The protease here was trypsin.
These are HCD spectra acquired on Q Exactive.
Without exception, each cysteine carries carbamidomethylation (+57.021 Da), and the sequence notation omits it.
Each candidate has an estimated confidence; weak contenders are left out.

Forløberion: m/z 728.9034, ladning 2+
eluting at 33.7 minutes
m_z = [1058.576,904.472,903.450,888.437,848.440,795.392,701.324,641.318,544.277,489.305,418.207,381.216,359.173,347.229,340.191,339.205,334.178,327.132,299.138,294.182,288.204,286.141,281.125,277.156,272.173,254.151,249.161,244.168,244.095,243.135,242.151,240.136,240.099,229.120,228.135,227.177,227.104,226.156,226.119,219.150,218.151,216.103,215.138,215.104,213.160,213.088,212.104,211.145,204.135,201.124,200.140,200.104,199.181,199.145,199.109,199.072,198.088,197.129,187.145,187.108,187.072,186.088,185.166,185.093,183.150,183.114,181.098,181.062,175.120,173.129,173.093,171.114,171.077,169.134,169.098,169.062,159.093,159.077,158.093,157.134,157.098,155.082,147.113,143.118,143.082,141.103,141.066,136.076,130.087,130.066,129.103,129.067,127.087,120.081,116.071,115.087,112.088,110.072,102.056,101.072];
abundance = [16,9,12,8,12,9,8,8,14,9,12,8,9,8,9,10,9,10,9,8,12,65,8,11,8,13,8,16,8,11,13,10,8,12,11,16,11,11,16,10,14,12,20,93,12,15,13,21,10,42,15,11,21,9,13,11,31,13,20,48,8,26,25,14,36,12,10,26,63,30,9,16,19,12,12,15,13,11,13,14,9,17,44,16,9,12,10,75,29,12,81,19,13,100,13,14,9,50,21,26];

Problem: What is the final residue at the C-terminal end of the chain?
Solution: K = lysine.

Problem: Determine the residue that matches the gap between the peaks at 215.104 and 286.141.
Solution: Peak-to-peak difference 71.037; matches alanine (A), residue mass 71.037.

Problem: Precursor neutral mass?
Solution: 1455.792 Da, obtained as 2 × (m/z − 1.00728).

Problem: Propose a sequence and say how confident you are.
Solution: DVALPIETEAATVK
Est. probability: 99%

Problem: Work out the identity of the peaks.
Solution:
147.11	y1
347.23	y3
489.31	y5
848.44	y8
1058.58	y10
215.10	b2
286.14	b3
129.10	y1-H2O
130.09	y1-NH3
381.22	b4-H2O
187.11	a2
102.06	immonium E